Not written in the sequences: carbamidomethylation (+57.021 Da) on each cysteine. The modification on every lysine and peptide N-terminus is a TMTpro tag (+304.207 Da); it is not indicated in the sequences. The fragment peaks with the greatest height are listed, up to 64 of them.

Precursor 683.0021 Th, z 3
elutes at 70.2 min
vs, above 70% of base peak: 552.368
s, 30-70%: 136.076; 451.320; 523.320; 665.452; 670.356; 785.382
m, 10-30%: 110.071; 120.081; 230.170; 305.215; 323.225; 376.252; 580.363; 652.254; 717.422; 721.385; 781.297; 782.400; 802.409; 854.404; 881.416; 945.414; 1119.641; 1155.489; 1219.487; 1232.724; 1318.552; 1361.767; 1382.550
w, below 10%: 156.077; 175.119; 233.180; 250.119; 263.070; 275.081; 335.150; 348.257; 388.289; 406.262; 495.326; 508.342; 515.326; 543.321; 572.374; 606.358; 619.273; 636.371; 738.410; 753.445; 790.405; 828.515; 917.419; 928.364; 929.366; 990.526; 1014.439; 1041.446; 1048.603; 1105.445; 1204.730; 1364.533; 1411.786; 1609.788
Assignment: AFM(+15.99)DCCNYITK
Probability: 0.99
Other possibilities: none found
PTMs: oxidation on M3 | Elemental formula: C76[13C]14H141N17[15N]4O26S3 | Theoretical neutral mass: 2045.9870 Da | Precursor mass error: -1.2 ppm | Share of listed intensity explained: 63% | Bond coverage: 10 of 10 | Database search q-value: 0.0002 | Protein match: Complement C3 (C3, P01026) | Protein positions: 723-733 | Observed mass: 2045.984 Da | Order not fixed by the main ion series: none
Labelled peaks: 451.320 is y1, 552.368 is y2, 665.452 is y3, 828.515 is y4, 376.252 is b1, 523.320 is b2, 670.356 is b3, 785.382 is b4, 945.414 is b5, 1105.445 is b6, 1219.487 is b7, 1382.550 is b8, 606.358 is b3-CH4SO, 721.385 is b4-CH4SO, 881.416 is b5-CH4SO, 1041.446 is b6-CH4SO, 1155.489 is b7-CH4SO, 1318.552 is b8-CH4SO, 1364.533 is b8-H2O, 348.257 is a1, 495.326 is a2, 917.419 is a5, 263.070 is internal M(+15.99)D, 275.081 is internal CN, 120.081 is Imm-F, 136.076 is Imm-Y, 305.215 is intact tag

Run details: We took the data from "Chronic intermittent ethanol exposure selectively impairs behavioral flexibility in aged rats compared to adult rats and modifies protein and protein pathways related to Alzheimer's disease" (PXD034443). Taxon: Rattus norvegicus. Sample details: material: hippocampus; time: young adult (8 weeks old at start); tmt mix: ethanol gavage and water gavage rats; fraction: 6. Protease for the digest: trypsin. Measurements were performed with Q Exactive HF as the instrument.